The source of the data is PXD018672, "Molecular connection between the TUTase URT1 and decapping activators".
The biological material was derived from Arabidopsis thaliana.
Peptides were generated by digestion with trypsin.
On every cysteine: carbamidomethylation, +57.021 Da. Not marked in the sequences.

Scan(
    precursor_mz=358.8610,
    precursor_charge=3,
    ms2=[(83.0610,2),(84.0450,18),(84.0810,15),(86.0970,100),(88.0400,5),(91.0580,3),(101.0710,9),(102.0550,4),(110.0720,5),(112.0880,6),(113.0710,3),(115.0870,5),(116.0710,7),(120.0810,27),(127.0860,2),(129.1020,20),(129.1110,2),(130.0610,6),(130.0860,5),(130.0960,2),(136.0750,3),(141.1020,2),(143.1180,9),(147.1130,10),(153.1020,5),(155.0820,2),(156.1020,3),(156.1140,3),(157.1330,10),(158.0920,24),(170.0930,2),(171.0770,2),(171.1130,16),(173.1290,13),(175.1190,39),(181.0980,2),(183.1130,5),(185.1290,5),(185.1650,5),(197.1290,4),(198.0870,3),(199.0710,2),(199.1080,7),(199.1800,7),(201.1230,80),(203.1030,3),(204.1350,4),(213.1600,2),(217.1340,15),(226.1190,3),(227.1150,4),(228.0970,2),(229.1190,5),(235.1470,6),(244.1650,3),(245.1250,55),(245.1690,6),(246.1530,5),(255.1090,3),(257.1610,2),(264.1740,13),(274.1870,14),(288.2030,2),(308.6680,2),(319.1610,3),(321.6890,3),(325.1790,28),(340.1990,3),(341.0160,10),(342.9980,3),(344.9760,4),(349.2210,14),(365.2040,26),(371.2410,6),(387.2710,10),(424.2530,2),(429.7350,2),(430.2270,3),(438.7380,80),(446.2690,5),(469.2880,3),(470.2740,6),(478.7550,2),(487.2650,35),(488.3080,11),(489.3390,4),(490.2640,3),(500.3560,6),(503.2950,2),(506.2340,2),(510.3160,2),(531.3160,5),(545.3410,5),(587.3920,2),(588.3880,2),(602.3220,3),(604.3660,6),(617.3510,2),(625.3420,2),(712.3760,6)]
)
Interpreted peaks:
- immonium D, 88.0400
- immonium R-NH3, 112.0880
- immonium F, 120.0810
- y1-NH3, 158.0920
- a2, 171.1130
- y1, 175.1190
- b2-H2O, 181.0980
- b2, 199.1080
- y2-NH3, 257.1610
- y4 2+, 264.1740
- y2, 274.1870
- y5 2+, 321.6890
- y8 3+, 325.1790
- y6 2+, 365.2040
- y3, 371.2410
- y7-H2O 2+, 429.7350
- y7-NH3 2+, 430.2270
- y7 2+, 438.7380
- y8-NH3 2+, 478.7550
- y8 2+, 487.2650
- int(FSDR), 506.2340
- y4-NH3, 510.3160
- y5-NH3, 625.3420
- y6-NH3, 712.3760
Proposed sequence: TPFSDRPVR
Match confidence: very strong
PTMs: none | Molecular formula: C47H75N15O14 | Order not fixed by the main ion series: none